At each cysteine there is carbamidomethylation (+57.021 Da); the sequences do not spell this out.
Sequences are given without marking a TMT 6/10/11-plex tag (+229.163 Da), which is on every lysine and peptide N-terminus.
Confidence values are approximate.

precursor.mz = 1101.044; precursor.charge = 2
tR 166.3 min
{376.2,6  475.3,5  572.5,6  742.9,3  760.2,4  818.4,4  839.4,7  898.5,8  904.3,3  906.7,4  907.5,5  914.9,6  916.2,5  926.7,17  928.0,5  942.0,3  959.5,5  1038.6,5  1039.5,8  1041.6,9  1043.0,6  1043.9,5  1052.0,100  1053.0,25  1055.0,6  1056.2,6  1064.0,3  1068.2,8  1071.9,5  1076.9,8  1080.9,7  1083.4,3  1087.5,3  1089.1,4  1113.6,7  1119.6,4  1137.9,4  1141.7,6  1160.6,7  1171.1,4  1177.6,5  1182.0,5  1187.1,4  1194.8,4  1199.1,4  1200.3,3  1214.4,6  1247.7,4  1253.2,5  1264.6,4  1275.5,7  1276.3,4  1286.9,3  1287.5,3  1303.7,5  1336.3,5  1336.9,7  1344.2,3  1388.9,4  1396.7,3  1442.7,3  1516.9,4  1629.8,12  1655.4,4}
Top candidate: FS[+79.9663]IGSDEDDSPGLPVK (possible, 55%) / FSIGS[+79.9663]DEDDSPGLPVK (possible, 45%)
The peaks do not settle the modification site.
Neutral mass: 2200.073 Da
Interpreted peaks, assuming the first: y1 at 376.2, y2 at 475.3, y3 at 572.5, b6-H3PO4 at 818.4, b6-H2O at 898.5, y7 at 926.7, y8 at 1041.6, precursor-H3PO4++ at 1052.0, b8 at 1160.6, b9-H3PO4 at 1177.6, b10-H3PO4 at 1264.6, b9 at 1275.5, b9 13C at 1276.3, b13 at 1629.8

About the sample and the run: The analysed material came from Mus musculus. Recorded for this sample: material: striatum; treatment: L-DOPA; extract: phosphopeptide enrichment (Fe-NTA). The peptides come from proteins digested with trypsin. The instrument in this experiment was Orbitrap Fusion; ions were fragmented by CID. Fragment tolerance: 0.5 m/z.